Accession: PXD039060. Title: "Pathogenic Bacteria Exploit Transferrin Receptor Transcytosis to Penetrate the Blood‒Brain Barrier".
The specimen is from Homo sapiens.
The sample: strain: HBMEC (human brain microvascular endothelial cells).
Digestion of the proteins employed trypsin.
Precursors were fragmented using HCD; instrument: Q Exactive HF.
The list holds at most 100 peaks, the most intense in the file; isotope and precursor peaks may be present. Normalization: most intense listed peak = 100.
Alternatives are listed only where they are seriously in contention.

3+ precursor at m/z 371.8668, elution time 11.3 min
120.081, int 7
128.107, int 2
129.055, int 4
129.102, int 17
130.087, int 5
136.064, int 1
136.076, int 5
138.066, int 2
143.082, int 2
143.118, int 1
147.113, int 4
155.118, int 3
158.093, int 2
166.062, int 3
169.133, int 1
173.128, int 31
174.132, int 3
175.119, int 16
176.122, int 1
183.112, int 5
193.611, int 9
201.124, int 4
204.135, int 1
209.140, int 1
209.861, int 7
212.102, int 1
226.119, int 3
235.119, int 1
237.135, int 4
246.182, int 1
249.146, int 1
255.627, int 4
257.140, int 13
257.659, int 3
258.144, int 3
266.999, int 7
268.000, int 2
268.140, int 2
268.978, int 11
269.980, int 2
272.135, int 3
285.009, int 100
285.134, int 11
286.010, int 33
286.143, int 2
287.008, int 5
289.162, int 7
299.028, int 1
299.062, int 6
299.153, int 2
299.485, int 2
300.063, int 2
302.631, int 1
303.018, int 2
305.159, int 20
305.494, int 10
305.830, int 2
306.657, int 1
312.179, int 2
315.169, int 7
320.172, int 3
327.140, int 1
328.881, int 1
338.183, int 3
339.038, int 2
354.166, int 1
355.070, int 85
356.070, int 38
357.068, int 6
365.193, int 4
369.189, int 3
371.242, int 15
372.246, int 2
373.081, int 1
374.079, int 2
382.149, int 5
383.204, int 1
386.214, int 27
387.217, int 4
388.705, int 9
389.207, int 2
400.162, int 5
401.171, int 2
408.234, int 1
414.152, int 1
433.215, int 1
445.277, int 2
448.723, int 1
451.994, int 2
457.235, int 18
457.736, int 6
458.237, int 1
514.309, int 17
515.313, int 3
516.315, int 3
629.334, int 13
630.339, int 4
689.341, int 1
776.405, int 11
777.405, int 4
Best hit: TVHFDKPNR
Match probability: 99%
Error: +5.3 ppm | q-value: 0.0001 | Protein's organism: Homo sapiens | Measured neutral mass: 1112.579 Da | Residues the ladder does not order: T1-V2
Interpreted peaks: imm. F (120.08), y1-NH3+ (158.09), a2+ (173.13), a2+ isotope (174.13), y1+ (175.12), y1+ isotope (176.12), b2-H2O+ (183.11), y3++ (193.61), b2+ (201.12), y4-NH3++ (249.15), y4++ (257.66), y2-NH3+ (272.14), y2+ (289.16), y7+++ (305.16), y7+++ isotope (305.49), y7+++ 2nd isotope (305.83), y5-NH3++ (306.66), y5++ (315.17), b3-H2O+ (320.17), b3+ (338.18), y3-NH3+ (369.19), y3+ (386.21), y3+ isotope (387.22), y6++ (388.71), y6++ isotope (389.21), internal-HFD (400.16), y7-NH3++ (448.72), y7++ (457.24), y7++ isotope (457.74), y7++ 2nd isotope (458.24), y4+ (514.31), y4+ isotope (515.31), y5+ (629.33), y5+ isotope (630.34), y6+ (776.41), y6+ isotope (777.41)